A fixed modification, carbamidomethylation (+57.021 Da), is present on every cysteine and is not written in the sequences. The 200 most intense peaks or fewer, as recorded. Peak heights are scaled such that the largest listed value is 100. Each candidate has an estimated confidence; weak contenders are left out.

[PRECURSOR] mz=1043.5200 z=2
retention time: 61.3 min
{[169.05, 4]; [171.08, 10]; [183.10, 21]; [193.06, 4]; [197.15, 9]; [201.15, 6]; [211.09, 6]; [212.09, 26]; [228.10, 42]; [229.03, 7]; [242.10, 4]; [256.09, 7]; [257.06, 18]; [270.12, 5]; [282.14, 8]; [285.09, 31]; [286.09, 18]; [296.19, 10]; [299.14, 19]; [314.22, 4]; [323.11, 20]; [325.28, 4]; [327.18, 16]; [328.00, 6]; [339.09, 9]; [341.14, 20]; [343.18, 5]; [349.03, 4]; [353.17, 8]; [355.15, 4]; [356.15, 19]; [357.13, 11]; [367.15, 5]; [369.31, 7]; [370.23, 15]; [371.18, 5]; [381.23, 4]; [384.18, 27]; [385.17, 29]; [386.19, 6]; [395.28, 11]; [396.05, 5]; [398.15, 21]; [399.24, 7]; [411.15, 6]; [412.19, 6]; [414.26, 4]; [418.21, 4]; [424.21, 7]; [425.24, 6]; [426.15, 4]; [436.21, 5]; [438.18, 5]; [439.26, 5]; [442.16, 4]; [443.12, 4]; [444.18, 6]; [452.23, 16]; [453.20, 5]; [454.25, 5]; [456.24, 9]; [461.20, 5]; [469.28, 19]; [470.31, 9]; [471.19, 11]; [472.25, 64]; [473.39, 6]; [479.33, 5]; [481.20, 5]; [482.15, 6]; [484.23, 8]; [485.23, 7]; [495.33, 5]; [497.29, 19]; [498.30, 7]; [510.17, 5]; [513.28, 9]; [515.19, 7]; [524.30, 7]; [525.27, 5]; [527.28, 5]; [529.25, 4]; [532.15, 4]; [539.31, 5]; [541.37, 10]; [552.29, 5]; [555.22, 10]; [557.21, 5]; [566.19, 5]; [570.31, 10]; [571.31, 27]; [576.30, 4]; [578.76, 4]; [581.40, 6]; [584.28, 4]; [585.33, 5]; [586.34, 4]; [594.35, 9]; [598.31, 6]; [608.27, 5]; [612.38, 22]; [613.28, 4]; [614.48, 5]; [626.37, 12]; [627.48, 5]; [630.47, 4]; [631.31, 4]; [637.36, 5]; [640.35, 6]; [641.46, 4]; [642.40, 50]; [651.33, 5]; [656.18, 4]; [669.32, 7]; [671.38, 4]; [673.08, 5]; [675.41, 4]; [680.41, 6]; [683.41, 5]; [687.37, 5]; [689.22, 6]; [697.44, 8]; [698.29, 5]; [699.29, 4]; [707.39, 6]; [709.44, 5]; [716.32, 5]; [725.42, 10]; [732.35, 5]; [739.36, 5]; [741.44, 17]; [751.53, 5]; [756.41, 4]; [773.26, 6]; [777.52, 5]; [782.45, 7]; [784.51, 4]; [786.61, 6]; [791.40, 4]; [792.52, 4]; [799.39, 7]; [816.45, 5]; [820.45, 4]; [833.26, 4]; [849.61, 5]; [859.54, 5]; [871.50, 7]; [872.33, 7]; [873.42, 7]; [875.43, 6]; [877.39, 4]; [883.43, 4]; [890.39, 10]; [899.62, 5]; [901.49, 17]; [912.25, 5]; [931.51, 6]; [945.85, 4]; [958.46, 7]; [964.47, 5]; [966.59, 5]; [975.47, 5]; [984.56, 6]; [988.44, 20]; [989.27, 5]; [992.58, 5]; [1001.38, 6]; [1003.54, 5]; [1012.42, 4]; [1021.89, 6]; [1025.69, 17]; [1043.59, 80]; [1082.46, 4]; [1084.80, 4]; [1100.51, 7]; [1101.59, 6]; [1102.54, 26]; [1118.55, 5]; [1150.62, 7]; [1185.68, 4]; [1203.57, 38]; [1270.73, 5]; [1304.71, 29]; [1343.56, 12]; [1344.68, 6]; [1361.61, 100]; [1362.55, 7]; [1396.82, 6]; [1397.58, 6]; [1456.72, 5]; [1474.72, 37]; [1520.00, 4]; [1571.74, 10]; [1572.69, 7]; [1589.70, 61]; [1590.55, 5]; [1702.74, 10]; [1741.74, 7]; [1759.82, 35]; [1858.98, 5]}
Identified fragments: 212.09 = y2 | 341.14 = y3 | 472.25 = y4 | 571.31 = y5 | 642.40 = y6 | 741.44 = y7 | 901.49 = y8 | 988.44 = y9 | 1102.54 = y10 | 1203.57 = y11 | 1304.71 = y12 | 1361.61 = y13 | 1474.72 = y14 | 1589.70 = y15 | 1702.74 = y16 | 1759.82 = y17 | 1858.98 = y18 | 228.10 = b3 | 327.18 = b4 | 384.18 = b5 | 497.29 = b6 | 612.38 = b7 | 725.42 = b8 | 782.45 = b9 | 984.56 = b11 | 323.11 = y3-H2O | 1343.56 = y13-H2O | 1456.72 = y14-H2O | 1571.74 = y15-H2O | 479.33 = b6-H2O | 594.35 = b7-H2O | 707.39 = b8-H2O | 966.59 = b11-H2O | 299.14 = a4 | 356.15 = a5 | 469.28 = a6 | 697.44 = a8 | 473.39 = y4 M+1 | 498.30 = b6 M+1 | 613.28 = b7 M+1 | 989.27 = y9 M+1 | 1362.55 = y13 M+1 | 1590.55 = y15 M+1
Best hit: GAVVGIDLGTTNSCVAVMEGK[Label:13C(6)15N(2)] (99%)
Formula: C80[13C]6H148N22[15N]2O31S2 | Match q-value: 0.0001 | Protein: Stress-70 protein, mitochondrial (HSPA9, P38646) | Species: Homo sapiens

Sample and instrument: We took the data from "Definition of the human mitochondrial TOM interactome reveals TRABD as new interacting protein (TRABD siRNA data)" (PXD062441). Sample from Homo sapiens. Proteolysis: trypsin. How were the spectra acquired? On Orbitrap Ascend, using HCD. Fragments were measured at unit resolution, so match them within 0.5 m/z.